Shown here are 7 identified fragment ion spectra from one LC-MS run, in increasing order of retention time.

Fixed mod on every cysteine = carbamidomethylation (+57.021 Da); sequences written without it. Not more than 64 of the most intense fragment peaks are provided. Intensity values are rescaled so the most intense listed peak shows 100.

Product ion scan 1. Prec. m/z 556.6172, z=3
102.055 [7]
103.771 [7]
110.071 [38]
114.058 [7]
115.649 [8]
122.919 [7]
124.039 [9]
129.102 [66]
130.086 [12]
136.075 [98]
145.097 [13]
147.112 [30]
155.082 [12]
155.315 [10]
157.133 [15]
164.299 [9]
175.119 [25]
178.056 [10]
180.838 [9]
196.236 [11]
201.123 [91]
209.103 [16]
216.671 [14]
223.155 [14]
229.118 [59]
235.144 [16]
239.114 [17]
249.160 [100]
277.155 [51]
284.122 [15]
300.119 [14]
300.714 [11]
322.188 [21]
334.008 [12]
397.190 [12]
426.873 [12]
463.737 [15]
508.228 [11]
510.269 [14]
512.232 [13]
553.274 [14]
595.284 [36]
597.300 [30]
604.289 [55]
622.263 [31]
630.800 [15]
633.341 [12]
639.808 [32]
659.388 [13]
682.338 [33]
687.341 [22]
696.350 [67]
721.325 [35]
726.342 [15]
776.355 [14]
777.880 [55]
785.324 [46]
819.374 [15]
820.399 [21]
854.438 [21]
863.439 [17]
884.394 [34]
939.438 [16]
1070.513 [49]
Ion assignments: 249.160 a(2) | 136.075 imm Y | 696.350 y(12)^2 | 604.289 y(10)^2 | 777.880 y(13)^2 | 277.155 b(2) | 1070.513 y(9) | 110.071 imm H | 595.284 y(10)-H2O^2 | 639.808 y(11)^2 | 597.300 y(5) | 175.119 y(1) | 687.341 y(12)-H2O^2 | 854.438 y(7) | 322.188 LAH internal | 239.114 HT internal | 209.103 AH internal | 630.800 y(11)-H2O^2 | 726.342 y(6) | 510.269 y(4) | 426.873 y(11)^3 | 102.055 imm E
Sequence: IYLAHTDKESFTSR
Match probability: 99%
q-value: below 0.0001

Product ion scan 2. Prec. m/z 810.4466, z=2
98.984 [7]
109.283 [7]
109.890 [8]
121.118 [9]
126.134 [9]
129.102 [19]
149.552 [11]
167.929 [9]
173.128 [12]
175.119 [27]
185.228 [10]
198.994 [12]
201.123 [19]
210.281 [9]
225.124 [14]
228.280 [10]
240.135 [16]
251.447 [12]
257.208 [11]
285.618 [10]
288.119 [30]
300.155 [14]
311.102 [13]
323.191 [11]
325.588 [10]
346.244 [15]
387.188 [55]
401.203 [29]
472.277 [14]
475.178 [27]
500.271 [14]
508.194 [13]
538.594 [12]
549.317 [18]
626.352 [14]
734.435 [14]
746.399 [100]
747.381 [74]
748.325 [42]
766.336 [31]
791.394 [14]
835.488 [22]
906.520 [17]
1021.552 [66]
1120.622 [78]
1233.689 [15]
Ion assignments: 1120.622 y(11) | 1021.552 y(10) | 387.188 b(4) | 288.119 TGE internal | 401.203 TGEI internal | 835.488 y(8) | 201.123 b(2) | 129.102 y(1)-H2O | 906.520 y(9) | 240.135 b(3)-H2O | 346.244 y(3) | 472.277 a(5) | 300.155 GEI internal | 734.435 y(7) | 500.271 b(5) | 173.128 a(2)
Sequence: VTGEIVDATSTTVKAK
Match probability: 99%
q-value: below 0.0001

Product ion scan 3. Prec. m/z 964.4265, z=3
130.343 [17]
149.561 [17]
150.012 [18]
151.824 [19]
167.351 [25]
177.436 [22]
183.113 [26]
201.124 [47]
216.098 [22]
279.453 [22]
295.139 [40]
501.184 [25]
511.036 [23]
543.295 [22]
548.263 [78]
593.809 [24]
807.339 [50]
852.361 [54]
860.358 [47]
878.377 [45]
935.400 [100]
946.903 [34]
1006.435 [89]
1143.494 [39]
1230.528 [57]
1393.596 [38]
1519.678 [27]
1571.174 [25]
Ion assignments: 935.400 y(10) | 1006.435 y(11) | 548.263 y(5) | 1230.528 y(13) | 807.339 y(8) | 201.124 b(2) | 878.377 y(9) | 1143.494 y(12) | 183.113 b(2)-H2O | 216.098 QS internal
Sequence: VTIANEQM[Oxidation]QSAPNNFSHAGASGDCGVGR
Match probability: 90%
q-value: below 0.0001; From protein: Fimbrillin family protein (PIOMA14_I_0379, A0A0S3UHL0)

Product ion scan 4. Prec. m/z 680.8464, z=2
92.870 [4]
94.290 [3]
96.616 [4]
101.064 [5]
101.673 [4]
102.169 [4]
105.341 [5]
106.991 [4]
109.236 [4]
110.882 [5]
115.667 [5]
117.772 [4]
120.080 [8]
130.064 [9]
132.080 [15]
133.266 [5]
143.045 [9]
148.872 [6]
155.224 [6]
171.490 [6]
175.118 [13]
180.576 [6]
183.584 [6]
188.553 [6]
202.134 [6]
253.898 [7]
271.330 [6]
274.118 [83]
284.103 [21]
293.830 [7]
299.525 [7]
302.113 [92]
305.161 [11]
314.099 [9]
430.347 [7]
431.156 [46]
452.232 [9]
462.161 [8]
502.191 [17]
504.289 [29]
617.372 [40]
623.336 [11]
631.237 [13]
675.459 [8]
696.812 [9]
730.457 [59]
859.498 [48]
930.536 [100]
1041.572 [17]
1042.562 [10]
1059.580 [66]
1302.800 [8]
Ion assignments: 930.536 y(8) | 302.113 b(2) | 274.118 a(2) | 1059.580 y(9) | 730.457 y(6) | 859.498 y(7) | 431.156 b(3) | 617.372 y(5) | 504.289 y(4) | 284.103 b(2)-H2O | 502.191 b(4) | 1041.572 y(9)-H2O | 631.237 b(5) | 623.336 y(10)^2 | 1042.562 y(9)-NH3
Sequence: DWEAEILNSRK
Match probability: 99%
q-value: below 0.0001; From protein: Uncharacterized protein (CUB97_09340, A0A2M8MB08)

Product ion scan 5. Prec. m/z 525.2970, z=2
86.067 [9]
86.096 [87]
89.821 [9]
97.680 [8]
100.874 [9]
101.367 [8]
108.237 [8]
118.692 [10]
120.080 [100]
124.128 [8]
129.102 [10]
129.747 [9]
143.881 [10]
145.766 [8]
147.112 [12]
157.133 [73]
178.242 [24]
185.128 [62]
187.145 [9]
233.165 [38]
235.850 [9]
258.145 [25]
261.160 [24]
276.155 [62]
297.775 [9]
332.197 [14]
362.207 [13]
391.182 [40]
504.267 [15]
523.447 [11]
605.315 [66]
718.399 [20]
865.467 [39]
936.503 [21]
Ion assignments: 120.080 imm F | 86.096 imm L/I | 157.133 a(2) | 605.315 y(5) | 185.128 b(2) | 276.155 y(2) | 391.182 y(3) | 865.467 y(7) | 233.165 FI-CO internal | 258.145 y(2)-H2O | 261.160 FI internal | 936.503 y(8) | 718.399 y(6) | 504.267 y(4) | 332.197 b(3) | 362.207 FIT internal | 147.112 y(1) | 129.102 y(1)-H2O
Sequence: LAFITIDEK
Match probability: 99%
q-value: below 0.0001

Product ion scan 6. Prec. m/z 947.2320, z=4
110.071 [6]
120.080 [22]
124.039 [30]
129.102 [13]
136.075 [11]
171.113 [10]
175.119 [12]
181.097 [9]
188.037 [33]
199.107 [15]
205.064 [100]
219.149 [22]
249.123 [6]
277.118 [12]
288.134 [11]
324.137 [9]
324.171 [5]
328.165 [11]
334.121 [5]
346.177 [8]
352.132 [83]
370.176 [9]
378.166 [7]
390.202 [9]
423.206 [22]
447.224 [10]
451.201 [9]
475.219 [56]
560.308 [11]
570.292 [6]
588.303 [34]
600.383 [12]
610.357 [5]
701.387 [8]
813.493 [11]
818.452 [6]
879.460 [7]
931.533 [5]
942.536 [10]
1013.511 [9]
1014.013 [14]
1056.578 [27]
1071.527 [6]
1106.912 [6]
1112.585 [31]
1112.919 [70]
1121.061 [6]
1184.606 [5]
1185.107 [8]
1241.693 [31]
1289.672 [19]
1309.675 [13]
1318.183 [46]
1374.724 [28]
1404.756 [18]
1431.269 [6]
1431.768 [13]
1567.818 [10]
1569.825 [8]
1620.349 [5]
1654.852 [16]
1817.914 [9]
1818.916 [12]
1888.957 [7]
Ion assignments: 205.064 b(2) | 352.132 b(3) | 1112.919 y(29)^3 13C | 475.219 PTFE internal | 1318.183 y(23)^2 | 588.303 PTFEI internal | 1241.693 y(11) | 1112.585 y(29)^3 | 1374.724 y(24)^2 | 1056.578 y(9) | 120.080 imm F | 423.206 a(4) | 1289.672 y(22)^2 | 1404.756 y(12) | 1654.852 y(14) | 199.107 PT internal | 1014.013 y(17)^2 13C | 1431.768 y(25)^2 13C | 1309.675 y(23)-NH3^2 | 1818.916 y(15) 13C | 175.119 y(1) | 600.383 y(5) | 277.118 FE internal | 288.134 b(3)-CH4SO | 328.165 PTF-H2O internal | 813.493 y(7) | 136.075 imm Y | 1567.818 y(13) | 942.536 y(8) | 171.113 IG internal | 1817.914 y(15) | 181.097 PT-H2O internal | 324.137 a(3) | 451.201 b(4) | 1013.511 y(17)^2 | 390.202 FEI internal | 346.177 PTF internal | 1185.107 y(20)^2 13C | 701.387 PTFEII internal | 1888.957 y(16) | 378.166 TFE internal | 110.071 imm H | 1431.269 y(25)^2 | 249.123 TF internal | 334.121 b(3)-H2O | 1184.606 y(20)^2
Sequence: GM[Oxidation]FVPTFEIIGPIKVDHAYSYYGKNENVAQLLR
Match probability: 90%
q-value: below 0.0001

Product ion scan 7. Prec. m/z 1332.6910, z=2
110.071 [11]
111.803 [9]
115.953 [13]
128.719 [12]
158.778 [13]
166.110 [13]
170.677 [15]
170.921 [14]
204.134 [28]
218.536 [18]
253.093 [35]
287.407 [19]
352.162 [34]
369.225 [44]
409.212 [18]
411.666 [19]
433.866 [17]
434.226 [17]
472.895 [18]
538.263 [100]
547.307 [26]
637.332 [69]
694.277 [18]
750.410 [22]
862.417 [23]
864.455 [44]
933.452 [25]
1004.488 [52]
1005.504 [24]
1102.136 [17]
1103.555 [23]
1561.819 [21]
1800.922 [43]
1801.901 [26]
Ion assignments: 538.263 b(5) | 637.332 b(6) | 1004.488 y(10) | 864.455 b(8) | 1800.922 y(18) | 253.093 HD internal | 352.162 VHD internal | 204.134 y(2) | 547.307 y(5) | 933.452 y(9) | 1103.555 y(11) | 862.417 y(8) | 750.410 b(7) | 1561.819 b(15) | 434.226 y(4) | 110.071 imm H
Sequence: VSVHDVINPSTGELIVAAGEEITEGK
Match probability: 90%
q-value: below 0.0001; From protein: DNA-directed RNA polymerase subunit beta' (rpoC, A0A2G9IHY2)

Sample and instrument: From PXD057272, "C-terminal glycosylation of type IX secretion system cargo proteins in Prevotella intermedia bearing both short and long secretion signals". The sample was taken from Prevotella intermedia ATCC 25611 = DSM 20706. Protease for the digest: trypsin. The experiment used Orbitrap Fusion Lumos as its mass spectrometer.